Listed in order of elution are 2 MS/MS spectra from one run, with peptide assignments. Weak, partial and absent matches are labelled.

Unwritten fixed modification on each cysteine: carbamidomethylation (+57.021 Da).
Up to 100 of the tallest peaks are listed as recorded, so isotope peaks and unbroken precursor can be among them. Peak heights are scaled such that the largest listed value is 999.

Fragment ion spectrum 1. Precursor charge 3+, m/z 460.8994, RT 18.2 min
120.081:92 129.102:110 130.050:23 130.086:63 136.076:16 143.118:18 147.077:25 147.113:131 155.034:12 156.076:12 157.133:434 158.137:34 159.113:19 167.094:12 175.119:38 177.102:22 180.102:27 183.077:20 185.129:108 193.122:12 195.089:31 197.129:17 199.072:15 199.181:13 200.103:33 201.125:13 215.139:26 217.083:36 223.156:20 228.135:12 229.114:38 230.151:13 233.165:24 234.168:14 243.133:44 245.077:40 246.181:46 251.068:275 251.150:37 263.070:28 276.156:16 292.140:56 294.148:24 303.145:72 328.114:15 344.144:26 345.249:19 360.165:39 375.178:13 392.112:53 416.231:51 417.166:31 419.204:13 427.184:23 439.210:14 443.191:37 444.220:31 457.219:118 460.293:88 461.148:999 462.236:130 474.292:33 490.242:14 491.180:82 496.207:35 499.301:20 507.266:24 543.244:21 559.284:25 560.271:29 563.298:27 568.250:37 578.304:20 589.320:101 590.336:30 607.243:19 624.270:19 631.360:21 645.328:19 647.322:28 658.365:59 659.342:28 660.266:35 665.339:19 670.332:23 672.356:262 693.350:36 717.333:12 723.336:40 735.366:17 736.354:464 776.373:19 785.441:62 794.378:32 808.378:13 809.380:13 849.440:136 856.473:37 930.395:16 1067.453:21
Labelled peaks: none
Peptide call: no confident match

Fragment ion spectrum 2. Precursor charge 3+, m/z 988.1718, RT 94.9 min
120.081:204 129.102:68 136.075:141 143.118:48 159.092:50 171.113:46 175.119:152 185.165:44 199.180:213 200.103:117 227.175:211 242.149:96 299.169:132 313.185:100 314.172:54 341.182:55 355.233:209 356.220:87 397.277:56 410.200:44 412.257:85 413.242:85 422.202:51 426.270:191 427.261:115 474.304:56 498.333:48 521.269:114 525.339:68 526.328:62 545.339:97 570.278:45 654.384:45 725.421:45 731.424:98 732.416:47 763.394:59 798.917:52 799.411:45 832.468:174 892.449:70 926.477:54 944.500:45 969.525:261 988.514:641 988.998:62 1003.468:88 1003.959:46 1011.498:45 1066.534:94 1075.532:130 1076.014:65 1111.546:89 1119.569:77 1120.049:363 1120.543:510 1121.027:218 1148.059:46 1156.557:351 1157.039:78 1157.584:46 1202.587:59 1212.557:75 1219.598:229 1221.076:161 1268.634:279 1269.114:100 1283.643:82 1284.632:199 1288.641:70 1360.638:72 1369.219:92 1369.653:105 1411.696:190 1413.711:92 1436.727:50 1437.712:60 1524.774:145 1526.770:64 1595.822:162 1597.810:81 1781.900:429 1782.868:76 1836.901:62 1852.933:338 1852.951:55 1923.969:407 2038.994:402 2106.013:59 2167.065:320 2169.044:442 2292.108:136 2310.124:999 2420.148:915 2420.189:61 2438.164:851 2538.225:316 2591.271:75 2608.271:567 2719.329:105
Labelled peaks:
- 175.119: y1 +R
- 474.304: y4 +TVV
- 545.339: y5 +A
- 731.424: y6 +W
- 832.468: y7 +T
- 969.525: y8 +H
- 1283.643: y11 +QAD
- 1411.696: y12 +Q
- 1524.774: y13 +L
- 1595.822: y14 +A
- 926.477: y17++ +AGQ
- 2167.065: y20 +EDA
- 2438.164: y23 +Q[+0.9840]AA
- 1219.598: y23++
- 1269.114: y24++ +V
- 2608.271: y25 +A
- 227.175: b2 +IL
- 355.233: b3 +Q
- 426.270: b4 +A
- 525.339: b5 +V
- 654.384: b6 +Q[+0.9840]
- 725.421: b7 +A
- 1111.546: b11
- 1066.534: y9-H2O
- 1075.532: y20-NH3++
- 2292.108: y22-NH3
- 2420.148: y23-H2O
- 2591.271: y25-NH3
- 2719.329: y26-NH3
- 199.180: a2
- 143.118: int(AV-CO)
- 171.113: int(AV)
- 200.103: int(QA)
- 242.149: int(LQ)
- 299.169: int(QAV)
- 313.185: int(LQA)
- 412.257: int(LQAV)
- 159.092: W immonium
Peptide call: ILQAVQ[+0.9840]AAEDAAGQALQQADHTWATVVR
Assignment confidence: tentative, 55%
Other possibilities: ILQAVQAAEDAAGQ[+0.9840]ALQQADHTWATVVR - speculative, 35%
Protein's organism: Homo sapiens

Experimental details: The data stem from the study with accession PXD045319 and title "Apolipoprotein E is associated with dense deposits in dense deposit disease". Sample origin: Homo sapiens. The sample: material: laser-microdissected glomeruli (FFPE kidney biopsy). Protease for the digest: trypsin.